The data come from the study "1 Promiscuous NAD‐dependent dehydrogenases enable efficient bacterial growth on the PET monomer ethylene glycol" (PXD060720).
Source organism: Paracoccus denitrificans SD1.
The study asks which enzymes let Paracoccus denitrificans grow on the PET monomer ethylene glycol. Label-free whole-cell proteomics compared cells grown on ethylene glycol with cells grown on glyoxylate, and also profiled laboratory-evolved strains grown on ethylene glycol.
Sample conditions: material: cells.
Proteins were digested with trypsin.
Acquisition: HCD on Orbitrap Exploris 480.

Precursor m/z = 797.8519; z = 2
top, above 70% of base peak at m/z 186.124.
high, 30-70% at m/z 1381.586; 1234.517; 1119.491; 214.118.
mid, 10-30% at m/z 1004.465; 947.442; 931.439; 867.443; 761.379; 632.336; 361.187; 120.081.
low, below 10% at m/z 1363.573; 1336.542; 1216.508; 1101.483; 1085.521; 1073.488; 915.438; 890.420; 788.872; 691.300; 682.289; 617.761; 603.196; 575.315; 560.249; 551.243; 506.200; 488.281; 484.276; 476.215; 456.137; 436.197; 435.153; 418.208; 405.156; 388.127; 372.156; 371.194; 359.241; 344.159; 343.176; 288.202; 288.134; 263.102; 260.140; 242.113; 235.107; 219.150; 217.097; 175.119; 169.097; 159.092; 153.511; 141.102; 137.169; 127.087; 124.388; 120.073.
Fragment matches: 120.081 immonium F; 175.119 y1; 186.124 a2; 214.118 b2; 235.107 int(FD-CO); 263.102 int(FD); 288.202 y2; 343.176 b3-H2O; 344.159 b3-NH3; 359.241 y3; 361.187 b3; 435.153 int(FDN(deam)G); 476.215 b4; 488.281 y4; 551.243 y11-H2O²⁺; 560.249 y11²⁺; 575.315 y5; 617.761 y12²⁺; 632.336 y6; 682.289 y13-H2O²⁺; 691.300 y13²⁺; 761.379 y7; 890.420 y8; 947.442 y9; 1004.465 y10; 1101.483 y11-H2O; 1119.491 y11; 1216.508 y12-H2O; 1234.517 y12; 1363.573 y13-H2O; 1381.586 y13
Peptide matches:
#1 NVFDN(deam)GGEEGSEALR	0.99
Calculated mass: 1593.6907 Da | Error: -0.9 ppm | Matched intensity: 83% | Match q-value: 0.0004 | Organism: Paracoccus denitrificans | Neutral mass: 1593.689 Da